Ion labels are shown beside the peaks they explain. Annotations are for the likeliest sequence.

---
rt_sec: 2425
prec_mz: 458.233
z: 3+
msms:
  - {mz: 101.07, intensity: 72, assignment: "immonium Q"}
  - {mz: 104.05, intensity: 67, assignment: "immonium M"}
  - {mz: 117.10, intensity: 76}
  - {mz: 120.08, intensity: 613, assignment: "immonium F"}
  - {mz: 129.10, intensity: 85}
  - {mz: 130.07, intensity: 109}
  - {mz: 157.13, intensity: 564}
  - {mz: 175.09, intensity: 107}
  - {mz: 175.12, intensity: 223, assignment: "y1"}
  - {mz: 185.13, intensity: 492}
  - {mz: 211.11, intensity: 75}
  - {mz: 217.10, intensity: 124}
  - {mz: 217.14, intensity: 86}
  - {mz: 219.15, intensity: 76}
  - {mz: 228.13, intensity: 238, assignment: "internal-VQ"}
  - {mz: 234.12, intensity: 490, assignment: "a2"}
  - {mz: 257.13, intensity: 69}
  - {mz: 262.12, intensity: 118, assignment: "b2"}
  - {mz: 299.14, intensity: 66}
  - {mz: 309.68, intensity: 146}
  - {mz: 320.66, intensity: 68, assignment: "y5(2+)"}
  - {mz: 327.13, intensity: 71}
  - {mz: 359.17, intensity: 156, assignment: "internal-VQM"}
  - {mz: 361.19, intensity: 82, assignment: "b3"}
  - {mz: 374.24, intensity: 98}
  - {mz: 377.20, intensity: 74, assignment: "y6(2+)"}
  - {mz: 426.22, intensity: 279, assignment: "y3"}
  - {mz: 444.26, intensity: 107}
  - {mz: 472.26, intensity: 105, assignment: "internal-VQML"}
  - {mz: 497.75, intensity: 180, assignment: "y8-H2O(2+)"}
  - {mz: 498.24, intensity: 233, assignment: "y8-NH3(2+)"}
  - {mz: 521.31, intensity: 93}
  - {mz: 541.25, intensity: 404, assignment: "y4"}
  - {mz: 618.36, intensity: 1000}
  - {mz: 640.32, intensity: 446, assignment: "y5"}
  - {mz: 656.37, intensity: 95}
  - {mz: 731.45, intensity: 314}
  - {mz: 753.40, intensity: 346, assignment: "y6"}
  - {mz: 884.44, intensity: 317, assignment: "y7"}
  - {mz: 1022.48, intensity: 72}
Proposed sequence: NFVQMLVDNHR
Confidence: 0.99
Modified residues: none; Chemical formula: C59H93N19O17S; Backbone bonds with an ion: 8 of 10; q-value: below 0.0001; Residues whose order the peaks leave open: N1-F2, N9-H10

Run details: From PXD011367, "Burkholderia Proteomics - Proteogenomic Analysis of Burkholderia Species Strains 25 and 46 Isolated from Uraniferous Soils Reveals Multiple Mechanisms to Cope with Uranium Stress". This one is from Burkholderia sp. H5.7(2011). Experimental condition: strain: SRS-46; genome: SAMN08567954; material: cells; treatment: uranyl nitrate; dose: 1000 µM uranium; time: 1 day; medium: 4 M medium with 0.04% yeast extract. The digest was prepared with trypsin. Recorded on Q Exactive.